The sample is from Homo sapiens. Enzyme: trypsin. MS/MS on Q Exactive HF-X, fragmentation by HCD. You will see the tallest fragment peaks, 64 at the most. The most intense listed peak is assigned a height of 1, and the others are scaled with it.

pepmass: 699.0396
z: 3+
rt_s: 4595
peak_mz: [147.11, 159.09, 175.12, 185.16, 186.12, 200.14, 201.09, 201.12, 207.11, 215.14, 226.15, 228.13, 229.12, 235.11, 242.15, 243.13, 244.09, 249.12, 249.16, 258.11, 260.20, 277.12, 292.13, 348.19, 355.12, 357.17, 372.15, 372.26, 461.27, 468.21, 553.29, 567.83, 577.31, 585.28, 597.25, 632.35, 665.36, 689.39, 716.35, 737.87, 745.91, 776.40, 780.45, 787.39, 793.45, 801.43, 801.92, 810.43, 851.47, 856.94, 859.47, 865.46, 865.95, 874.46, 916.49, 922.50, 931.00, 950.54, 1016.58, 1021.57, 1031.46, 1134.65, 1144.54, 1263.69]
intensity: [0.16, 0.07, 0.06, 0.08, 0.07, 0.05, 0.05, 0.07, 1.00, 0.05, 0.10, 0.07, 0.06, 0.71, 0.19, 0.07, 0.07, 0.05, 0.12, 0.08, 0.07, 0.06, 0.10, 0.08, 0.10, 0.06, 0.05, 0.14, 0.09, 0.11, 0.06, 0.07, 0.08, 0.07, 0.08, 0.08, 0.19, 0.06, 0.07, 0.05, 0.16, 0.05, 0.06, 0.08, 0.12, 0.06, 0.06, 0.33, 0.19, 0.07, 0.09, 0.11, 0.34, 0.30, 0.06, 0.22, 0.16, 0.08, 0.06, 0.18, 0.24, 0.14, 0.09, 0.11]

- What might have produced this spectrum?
  AYIQENLELVEKGFSNLK
ID confidence: confident, 99%
Other possibilities: n/a

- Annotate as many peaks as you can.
  a(2) at 207.11, b(2) at 235.11, y(15)-17^2 at 865.95, y(14)^2 at 810.43, y(15)^2 at 874.46, y(8) at 922.50, internal IQ at 242.15, y(6) at 665.36, y(9) at 1021.57, y(1) at 147.11, y(13)^2 at 745.91, y(16)^2 at 931.00, y(10) at 1134.65, y(7) at 793.45, y(11) at 1263.69, y(15)-18^2 at 865.46, internal GFS at 292.13, y(4) at 461.27, y(11)^2 at 632.35, internal QE at 258.11, b(3) at 348.19, internal KG at 186.12, internal VE-28 at 201.12, y(2) at 260.20, internal EN at 244.09, y(10)^2 at 567.83, internal NL at 228.13, y(14)-18^2 at 801.43, y(14)-17^2 at 801.92, internal VE at 229.12, internal NL-28 at 200.14, internal QEN at 372.15

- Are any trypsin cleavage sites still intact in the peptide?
  1 (after K12).